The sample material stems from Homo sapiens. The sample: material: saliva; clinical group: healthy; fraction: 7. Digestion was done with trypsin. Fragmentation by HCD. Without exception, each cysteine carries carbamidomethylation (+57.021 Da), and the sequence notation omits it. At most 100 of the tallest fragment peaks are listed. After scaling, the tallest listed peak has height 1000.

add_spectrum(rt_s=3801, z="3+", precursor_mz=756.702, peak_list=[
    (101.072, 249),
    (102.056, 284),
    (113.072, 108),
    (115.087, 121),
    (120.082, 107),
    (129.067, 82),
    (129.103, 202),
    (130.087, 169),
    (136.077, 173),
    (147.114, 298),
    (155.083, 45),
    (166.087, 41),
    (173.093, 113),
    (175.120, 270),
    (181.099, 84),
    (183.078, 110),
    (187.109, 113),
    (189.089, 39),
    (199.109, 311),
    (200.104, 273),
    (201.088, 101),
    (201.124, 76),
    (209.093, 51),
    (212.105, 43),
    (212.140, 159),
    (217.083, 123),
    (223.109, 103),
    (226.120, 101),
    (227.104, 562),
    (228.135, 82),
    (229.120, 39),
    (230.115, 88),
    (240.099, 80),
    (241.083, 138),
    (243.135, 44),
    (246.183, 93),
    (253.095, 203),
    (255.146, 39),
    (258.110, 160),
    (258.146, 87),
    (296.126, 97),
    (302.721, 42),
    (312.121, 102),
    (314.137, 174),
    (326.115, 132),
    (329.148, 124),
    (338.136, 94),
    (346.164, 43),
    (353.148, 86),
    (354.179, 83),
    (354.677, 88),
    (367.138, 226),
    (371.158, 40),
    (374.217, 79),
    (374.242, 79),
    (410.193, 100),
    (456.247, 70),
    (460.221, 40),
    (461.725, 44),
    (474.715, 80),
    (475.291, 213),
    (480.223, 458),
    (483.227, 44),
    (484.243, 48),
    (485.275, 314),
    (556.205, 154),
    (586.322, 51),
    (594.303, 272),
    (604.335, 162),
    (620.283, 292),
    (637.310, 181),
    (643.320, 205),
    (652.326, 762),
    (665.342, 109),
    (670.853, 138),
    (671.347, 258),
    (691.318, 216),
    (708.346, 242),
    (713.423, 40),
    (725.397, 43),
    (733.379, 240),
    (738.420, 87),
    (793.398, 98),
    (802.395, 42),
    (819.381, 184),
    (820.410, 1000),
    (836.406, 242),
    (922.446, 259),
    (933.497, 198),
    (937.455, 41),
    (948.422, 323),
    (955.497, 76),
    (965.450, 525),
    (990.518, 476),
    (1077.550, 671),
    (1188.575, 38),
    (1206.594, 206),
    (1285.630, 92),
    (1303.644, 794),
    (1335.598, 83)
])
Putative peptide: DHNIR(+0.98)AQEPESGLSEETQVK
Posterior probability: 99%
Other candidates: none in contention
Measured neutral mass: 2267.084 Da
Annotated peaks: y7+ = 820.41 | y12+ = 1303.64 | y12++ = 652.33 | y10+ = 1077.55 | internal EP = 227.10 | b8+ = 965.45 | y9+ = 990.52 | b4+ = 480.22 | b8-NH3+ = 948.42 | internal EP-CO = 199.11 | y1+ = 147.11 | b5-NH3+ = 620.28 | Imm-E = 102.06 | internal AQ = 200.10 | Imm-Q = 101.07 | b6+ = 708.35 | b7+ = 836.41 | y6+ = 733.38 | b3+ = 367.14 | b6-NH3+ = 691.32 | y4+ = 475.29 | y11+ = 1206.59 | y12-H2O++ = 643.32 | b2+ = 253.10 | y1-H2O+ = 129.10 | y8+ = 933.50 | b7-NH3+ = 819.38 | b5+ = 637.31 | internal PES = 314.14 | y1-NH3+ = 130.09 | y5+ = 604.34 | internal QE = 258.11 | internal AQE = 329.15 | internal ES = 217.08 | b7-NH3++ = 410.19 | internal PES-H2O = 296.13 | y2+ = 246.18 | y12-H2O+ = 1285.63 | b6++ = 354.68 | internal TQ = 230.12 | internal SGL = 258.15 | b12+ = 1335.60 | internal NI = 228.14 | internal QE-H2O = 240.10 | b8-NH3++ = 474.72 | y3+ = 374.24 | internal LS = 201.12 | internal EP-H2O = 209.09 | y5-H2O+ = 586.32 | internal PESGL = 484.24 | b8++ = 483.23 | b6-NH3++ = 346.16 | internal TQ-H2O = 212.11 | y7-H2O+ = 802.40 | a8+ = 937.46 | internal PESG = 371.16 | internal ES-CO = 189.09 | y11-H2O+ = 1188.58